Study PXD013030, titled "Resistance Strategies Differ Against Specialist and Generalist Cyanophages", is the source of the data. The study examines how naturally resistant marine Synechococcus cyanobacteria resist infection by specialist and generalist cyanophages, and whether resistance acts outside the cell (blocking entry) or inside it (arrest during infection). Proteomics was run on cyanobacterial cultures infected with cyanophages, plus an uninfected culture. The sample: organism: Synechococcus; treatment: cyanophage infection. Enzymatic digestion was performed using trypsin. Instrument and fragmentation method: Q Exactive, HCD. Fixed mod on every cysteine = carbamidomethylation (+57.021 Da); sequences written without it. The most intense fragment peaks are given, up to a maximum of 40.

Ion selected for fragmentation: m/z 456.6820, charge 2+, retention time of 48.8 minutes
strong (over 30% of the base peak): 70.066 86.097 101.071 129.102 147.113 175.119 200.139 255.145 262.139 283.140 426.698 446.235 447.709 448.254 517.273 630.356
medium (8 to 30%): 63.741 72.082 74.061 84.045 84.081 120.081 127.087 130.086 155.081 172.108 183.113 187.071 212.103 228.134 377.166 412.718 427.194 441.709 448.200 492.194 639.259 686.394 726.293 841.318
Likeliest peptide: AN(deam)SFDDDK (high)
Modifications: deamidation on N2
Elemental formula: C37H53N9O18
Theoretical neutral mass: 911.3509 Da
Bond coverage: 7 of 7
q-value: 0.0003
Fragment assignments: 129.102 = y(1)-18, 262.139 = y(2), 147.113 = y(1), 84.081 = K-17 immonium, 492.194 = y(4), 639.259 = y(5), 187.071 = b(2), 726.293 = y(6), 841.318 = y(7), 130.086 = y(1)-17, 377.166 = y(3), 120.081 = F immonium